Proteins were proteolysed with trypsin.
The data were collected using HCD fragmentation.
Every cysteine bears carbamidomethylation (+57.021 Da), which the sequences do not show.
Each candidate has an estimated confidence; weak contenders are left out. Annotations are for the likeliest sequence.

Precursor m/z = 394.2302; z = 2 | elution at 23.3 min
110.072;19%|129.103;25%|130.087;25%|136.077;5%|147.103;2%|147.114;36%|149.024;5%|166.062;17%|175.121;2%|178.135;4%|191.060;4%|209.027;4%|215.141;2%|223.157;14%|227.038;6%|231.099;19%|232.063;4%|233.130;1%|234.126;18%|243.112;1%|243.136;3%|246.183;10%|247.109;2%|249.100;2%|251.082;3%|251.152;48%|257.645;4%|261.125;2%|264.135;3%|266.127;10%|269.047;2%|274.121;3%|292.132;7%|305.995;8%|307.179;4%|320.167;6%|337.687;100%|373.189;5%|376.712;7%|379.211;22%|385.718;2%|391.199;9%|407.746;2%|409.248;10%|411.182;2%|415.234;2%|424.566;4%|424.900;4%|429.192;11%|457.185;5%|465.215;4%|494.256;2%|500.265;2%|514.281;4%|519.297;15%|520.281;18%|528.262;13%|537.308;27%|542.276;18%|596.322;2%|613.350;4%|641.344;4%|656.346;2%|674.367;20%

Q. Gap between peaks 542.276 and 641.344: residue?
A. Here the gap is 99.068, a match for valine (V) with its residue mass of 99.068.

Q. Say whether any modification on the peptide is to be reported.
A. No, none to report.

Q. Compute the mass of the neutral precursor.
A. First m/z − 1.00728, then × 2: 786.446 Da.

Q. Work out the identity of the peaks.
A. 147.114: y1 | 246.183: y2 | 409.248: y3 | 537.308: y4 | 674.367: y5 | 337.687: y5++ | 251.152: b2 | 379.211: b3 | 542.276: b4 | 641.344: b5 | 129.103: y1-H2O | 130.087: y1-NH3 | 519.297: y4-H2O | 520.281: y4-NH3 | 223.157: a2 | 514.281: a4 | 613.350: a5 | 385.718: parent-NH3++ | 264.135: internal QY-CO | 266.127: internal HQ | 292.132: internal QY | 391.199: internal QYV | 429.192: internal HQY | 528.262: internal HQYV | 110.072: imm. H | 136.077: imm. Y

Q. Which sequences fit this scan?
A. LHQYVK
Estimated probability: 98%
Alternatives: none in contention

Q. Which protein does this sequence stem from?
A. Nuclear pore complex protein Nup214 (NUP214, P35658), residues 817 to 822.

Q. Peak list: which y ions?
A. y1, y2, y3, y4 and y5.